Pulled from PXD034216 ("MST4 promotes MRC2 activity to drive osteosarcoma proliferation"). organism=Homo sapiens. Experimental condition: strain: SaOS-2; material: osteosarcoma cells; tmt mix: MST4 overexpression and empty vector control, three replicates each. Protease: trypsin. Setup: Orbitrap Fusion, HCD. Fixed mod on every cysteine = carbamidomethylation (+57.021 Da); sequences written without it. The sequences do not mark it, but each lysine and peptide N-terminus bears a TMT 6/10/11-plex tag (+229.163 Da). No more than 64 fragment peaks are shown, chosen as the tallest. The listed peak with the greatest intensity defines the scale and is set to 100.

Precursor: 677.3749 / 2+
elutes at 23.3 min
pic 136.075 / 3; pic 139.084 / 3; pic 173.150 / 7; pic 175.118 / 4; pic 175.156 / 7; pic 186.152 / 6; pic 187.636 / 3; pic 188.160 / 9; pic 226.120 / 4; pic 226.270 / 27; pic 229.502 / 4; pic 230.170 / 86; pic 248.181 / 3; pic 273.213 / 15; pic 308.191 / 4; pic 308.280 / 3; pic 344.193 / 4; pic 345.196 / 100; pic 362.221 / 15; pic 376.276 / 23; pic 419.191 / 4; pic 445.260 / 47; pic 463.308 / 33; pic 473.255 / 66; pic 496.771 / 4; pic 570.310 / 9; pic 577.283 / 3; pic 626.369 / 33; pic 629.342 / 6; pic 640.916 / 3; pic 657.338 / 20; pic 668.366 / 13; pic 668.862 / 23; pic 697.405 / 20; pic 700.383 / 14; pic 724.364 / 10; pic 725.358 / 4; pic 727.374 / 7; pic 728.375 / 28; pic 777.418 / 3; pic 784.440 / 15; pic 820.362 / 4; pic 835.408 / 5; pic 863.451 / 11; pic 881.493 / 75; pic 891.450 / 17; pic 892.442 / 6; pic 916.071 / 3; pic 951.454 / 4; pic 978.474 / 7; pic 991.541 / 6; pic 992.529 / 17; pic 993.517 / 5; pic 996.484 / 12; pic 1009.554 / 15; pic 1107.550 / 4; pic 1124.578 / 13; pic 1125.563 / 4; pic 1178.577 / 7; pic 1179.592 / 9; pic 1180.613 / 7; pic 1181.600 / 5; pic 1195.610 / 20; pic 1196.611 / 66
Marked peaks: 376.276 y1 +K | 463.308 y2 +S | 626.369 y3 +Y | 697.405 y4 +A | 784.440 y5 +S | 881.493 y6 +P | 1009.554 y7 +Q | 345.196 b1 +D | 473.255 b2 +Q | 570.310 b3 +P | 657.338 b4 +S | 728.375 b5 +A | 891.450 b6 +Y | 978.474 b7 +S | 991.541 y7-H2O | 992.529 y7-NH3 | 496.771 y7-NH3(2+) | 445.260 a2 | 629.342 a4 | 700.383 a5 | 863.451 a6 | 668.366 parent-H2O(2+) | 668.862 parent-NH3(2+) | 226.120 internal QP | 419.191 internal PSAY | 136.075 Y immonium | 230.170 cleaved tag
Peptide: DQPSAYSK, 0.99
PTMs: only the fixed ones | Formula: C54[13C]8H98N12[15N]2O19 | Monoisotopic mass: 1352.7342 Da | Error: +0.8 ppm | Explained intensity: 69% | Bond coverage: 7 of 7 | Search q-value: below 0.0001 | Protein: Elongation factor Ts, mitochondrial (TSFM, P43897) | Protein positions: 154-161 | Taxon: Homo sapiens | Order not fixed by the main ion series: none